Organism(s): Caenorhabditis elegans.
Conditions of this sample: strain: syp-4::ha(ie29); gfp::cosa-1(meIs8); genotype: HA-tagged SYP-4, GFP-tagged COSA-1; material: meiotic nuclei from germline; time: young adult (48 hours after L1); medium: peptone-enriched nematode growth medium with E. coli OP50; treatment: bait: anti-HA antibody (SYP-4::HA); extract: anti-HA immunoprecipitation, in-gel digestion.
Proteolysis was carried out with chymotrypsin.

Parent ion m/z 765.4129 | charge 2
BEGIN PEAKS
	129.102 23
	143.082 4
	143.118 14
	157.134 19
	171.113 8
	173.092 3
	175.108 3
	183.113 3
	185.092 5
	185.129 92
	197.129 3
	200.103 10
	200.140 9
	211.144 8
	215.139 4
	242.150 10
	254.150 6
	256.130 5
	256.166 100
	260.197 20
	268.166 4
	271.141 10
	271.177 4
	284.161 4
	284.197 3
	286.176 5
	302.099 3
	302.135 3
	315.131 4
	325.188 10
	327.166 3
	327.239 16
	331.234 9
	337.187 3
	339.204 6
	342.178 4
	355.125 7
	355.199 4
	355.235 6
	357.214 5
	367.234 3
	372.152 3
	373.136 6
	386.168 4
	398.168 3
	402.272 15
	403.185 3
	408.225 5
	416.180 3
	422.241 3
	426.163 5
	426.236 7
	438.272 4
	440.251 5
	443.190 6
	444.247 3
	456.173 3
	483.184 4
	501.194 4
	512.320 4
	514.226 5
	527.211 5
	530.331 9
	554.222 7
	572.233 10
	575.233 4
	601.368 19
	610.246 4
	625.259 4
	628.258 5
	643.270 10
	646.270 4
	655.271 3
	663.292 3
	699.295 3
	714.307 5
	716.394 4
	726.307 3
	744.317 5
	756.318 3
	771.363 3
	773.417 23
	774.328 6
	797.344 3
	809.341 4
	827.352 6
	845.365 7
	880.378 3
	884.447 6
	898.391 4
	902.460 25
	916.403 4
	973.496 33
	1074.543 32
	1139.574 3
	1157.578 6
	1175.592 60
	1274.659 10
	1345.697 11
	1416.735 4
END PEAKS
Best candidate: IAAVTTAEGDAQAAKL (prob. 0.99)
PTMs: none; Precursor error: +1.0 ppm; Matched intensity: 67%; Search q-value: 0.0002; Species: Caenorhabditis elegans
Peak annotations: 260.197 = y2; 331.234 = y3; 402.272 = y4; 530.331 = y5; 601.368 = y6; 716.394 = y7; 773.417 = y8; 902.460 = y9; 973.496 = y10; 1074.543 = y11; 1175.592 = y12; 1274.659 = y13; 1345.697 = y14; 1416.735 = y15; 185.129 = b2; 256.166 = b3; 355.235 = b4; 884.447 = y9-H2O; 1157.578 = y12-H2O; 438.272 = b5-H2O; 157.134 = a2; 327.239 = a4; 143.082 = internal-AA; 143.118 = internal-AV-CO; 171.113 = internal-AV; 173.092 = internal-TA; 200.103 = internal-AQ; 200.140 = internal-AK; 242.150 = internal-AAV; 271.141 = internal-AQA; 271.177 = internal-AAK; 302.099 = internal-EGD; 302.135 = internal-TAE; 315.131 = internal-DAQ; 342.178 = internal-AQAA; 372.152 = internal-GDAQ; 373.136 = internal-AEGD; 386.168 = internal-DAQA; 403.185 = internal-TTAE